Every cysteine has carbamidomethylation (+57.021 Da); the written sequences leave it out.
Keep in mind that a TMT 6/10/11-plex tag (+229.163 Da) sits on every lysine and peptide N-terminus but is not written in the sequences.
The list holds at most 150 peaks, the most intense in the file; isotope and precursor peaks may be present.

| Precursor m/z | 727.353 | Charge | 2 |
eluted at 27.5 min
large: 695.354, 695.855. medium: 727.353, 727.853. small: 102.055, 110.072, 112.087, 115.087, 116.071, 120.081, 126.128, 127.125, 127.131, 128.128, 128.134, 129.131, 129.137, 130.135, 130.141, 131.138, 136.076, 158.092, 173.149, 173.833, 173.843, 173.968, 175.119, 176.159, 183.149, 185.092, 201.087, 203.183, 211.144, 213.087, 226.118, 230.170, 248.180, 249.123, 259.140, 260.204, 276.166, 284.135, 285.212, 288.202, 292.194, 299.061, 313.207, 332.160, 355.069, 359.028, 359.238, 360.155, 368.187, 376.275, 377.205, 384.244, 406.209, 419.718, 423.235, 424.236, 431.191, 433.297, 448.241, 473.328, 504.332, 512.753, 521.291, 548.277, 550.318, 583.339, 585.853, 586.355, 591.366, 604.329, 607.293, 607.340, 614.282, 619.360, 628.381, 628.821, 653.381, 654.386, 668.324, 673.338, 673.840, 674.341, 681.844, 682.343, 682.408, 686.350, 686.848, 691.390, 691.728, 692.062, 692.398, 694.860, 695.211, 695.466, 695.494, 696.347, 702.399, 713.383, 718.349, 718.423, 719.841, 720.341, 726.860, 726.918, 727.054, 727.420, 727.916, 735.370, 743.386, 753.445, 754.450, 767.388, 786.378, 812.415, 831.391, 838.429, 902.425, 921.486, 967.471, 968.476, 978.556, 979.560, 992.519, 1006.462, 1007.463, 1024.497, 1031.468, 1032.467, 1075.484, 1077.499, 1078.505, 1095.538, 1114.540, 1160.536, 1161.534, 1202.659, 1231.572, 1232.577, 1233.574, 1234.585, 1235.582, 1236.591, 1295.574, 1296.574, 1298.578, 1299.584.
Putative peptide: M[Oxidation]AGYYAEFTR (0.90)
Modified residues: oxidation on M1; Molecular formula: C63[13C]4H97N14[15N]O19S; Monoisotopic mass: 1452.6910 Da; Bond coverage: 8 of 9; Taxon: Oceanidesulfovibrio marinus; Measured neutral mass: 1452.691 Da; Order not shown by the fragments: G3-Y4
Marked peaks: 102.055 is immonium E, 112.087 is immonium R-NH3, 120.081 is immonium F, 126.128 is tag reporter, 127.125 is tag reporter, 127.131 is tag reporter, 128.128 is tag reporter, 128.134 is tag reporter, 129.131 is tag reporter, 129.137 is tag reporter, 130.135 is tag reporter, 130.141 is tag reporter, 131.138 is tag reporter, 136.076 is immonium Y, 158.092 is y1-NH3, 175.119 is y1, 230.170 is cleaved tag, 259.140 is y2-NH3, 276.166 is y2, 377.205 is b1, 384.244 is b2-CH4SO, 406.209 is y3-NH3, 423.235 is y3, 424.236 is y3 M+1, 448.241 is b2, 604.329 is b4-CH4SO, 668.324 is b4, 695.354 is precursor-CH4SO²⁺, 695.855 is precursor-CH4SO²⁺ M+1, 718.349 is precursor-H2O²⁺, 727.353 is precursor²⁺, 727.853 is precursor²⁺ M+1, 767.388 is b5-CH4SO, 786.378 is y6, 831.391 is b5, 838.429 is b6-CH4SO, 902.425 is b6, 967.471 is b7-CH4SO, 968.476 is b7-CH4SO M+1, 1006.462 is y8, 1007.463 is y8 M+1, 1031.468 is b7, 1032.467 is b7 M+1, 1077.499 is y9, 1078.505 is y9 M+1, 1114.540 is b8-CH4SO, 1160.536 is b8-H2O, 1161.534 is b8-H2O M+1

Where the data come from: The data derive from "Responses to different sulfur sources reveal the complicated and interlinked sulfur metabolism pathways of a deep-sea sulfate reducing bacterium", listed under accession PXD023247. The sample was sourced from Oceanidesulfovibrio marinus. Proteolysis: trypsin. The peptide ions were fragmented by HCD; the mass spectrometer was Q Exactive Plus.